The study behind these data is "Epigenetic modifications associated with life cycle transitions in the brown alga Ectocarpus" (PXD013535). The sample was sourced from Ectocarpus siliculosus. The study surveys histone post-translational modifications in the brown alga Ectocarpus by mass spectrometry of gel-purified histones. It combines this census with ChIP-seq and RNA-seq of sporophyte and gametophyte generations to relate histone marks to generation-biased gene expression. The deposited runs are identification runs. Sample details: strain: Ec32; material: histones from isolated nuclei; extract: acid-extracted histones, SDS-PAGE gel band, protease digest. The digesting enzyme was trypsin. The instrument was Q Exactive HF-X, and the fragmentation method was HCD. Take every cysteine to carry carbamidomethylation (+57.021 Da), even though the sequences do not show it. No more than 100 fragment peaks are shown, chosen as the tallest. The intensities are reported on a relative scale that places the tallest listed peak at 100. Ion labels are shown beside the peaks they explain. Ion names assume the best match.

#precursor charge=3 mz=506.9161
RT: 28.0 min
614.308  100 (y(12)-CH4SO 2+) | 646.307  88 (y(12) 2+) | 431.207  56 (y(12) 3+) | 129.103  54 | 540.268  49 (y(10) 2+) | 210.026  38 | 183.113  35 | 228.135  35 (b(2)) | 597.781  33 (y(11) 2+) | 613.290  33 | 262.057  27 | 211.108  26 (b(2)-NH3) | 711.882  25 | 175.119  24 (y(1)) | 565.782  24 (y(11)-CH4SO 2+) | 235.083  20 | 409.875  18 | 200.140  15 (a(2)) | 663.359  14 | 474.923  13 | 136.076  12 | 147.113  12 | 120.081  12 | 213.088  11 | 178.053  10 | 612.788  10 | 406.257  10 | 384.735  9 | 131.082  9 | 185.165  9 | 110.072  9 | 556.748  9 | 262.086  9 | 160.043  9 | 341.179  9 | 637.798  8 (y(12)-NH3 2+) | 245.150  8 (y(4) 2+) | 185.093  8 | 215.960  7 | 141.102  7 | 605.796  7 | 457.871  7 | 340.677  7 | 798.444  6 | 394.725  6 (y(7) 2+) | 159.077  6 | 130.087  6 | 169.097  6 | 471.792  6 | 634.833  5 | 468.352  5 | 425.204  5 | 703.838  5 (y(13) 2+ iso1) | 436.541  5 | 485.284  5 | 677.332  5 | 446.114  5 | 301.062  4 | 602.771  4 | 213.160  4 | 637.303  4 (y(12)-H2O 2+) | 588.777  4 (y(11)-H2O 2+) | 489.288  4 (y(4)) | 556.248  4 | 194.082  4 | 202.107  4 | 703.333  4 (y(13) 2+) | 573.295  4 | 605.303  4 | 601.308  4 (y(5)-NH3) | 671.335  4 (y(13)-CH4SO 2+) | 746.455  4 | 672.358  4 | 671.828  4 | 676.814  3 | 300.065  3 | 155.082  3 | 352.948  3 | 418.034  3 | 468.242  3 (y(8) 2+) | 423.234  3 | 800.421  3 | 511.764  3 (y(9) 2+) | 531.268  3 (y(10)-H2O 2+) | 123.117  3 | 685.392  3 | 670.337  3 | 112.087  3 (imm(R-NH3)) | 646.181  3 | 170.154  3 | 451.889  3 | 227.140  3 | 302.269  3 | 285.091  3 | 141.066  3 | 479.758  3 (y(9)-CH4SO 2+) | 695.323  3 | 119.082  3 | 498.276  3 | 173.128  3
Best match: LNPDGSM[Oxidation]GLEASRR
How sure: 0.99
Next best: -
Molecular formula: C60H103N21O23S; Precursor mass error: +0.5 ppm; Explained intensity: 45%; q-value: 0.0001; Species: Ectocarpus siliculosus; Order not shown by the fragments: G8-E10, A11-R13